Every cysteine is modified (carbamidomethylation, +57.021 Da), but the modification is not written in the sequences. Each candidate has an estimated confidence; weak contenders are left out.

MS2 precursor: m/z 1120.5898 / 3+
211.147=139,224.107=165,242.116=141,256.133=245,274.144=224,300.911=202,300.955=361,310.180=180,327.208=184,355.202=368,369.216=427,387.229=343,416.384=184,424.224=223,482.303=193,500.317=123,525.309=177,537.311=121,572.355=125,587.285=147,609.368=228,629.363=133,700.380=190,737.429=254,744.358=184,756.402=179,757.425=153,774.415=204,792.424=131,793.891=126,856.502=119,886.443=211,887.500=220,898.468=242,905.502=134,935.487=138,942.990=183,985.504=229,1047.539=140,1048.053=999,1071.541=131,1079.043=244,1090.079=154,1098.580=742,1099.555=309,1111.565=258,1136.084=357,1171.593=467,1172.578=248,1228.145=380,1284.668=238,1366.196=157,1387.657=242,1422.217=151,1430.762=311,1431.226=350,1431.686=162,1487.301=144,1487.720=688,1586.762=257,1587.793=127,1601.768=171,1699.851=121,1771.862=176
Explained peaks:
  587.285 y5
  700.380 y6 +L
  898.468 y8 +PT
  985.504 y9 +S
  1487.720 y15
  744.358 y15++
  1586.762 y16 +V
  793.891 y16++
  1699.851 y17 +I
  935.487 y19++ +GL
  1079.043 y22++ +GTE
  1136.084 y23++ +N
  1171.593 y24++ +A
  1228.145 y25++ +L
  1284.668 y26++ +L
  1366.196 y27++ +Y
  274.144 b3 +TAT
  387.229 b4 +L
  500.317 b5 +I
  629.363 b6 +E
  792.424 b7 +Y
  905.502 b8 +L
  242.116 y4-NH3++
  1422.217 y28-NH3++
  256.133 b3-H2O
  369.216 b4-H2O
  482.303 b5-H2O
  774.415 b7-H2O
  887.500 b8-H2O
Candidate: TATLIEYLLANGTEGLIVGGTTGESPTLSHSEK
Assignment confidence: highly likely
Modifications: none | Chemical formula: C146H239N37O53 | Precursor mass error: +9.9 ppm | Intensity explained: 45% | Backbone bonds with an ion: 17 of 32 | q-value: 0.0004 | From protein: 4-hydroxy-tetrahydrodipicolinate synthase (dapA, A0AAW9JYF3) | Protein positions: 27-59

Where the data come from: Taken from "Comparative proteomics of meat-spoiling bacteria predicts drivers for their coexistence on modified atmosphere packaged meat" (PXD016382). Conditions of this sample: material: bacterial cells; medium: meat simulation medium; time: exponential growth phase. Enzyme used for proteolysis: trypsin. How were the spectra acquired? On Q Exactive HF-X, using HCD.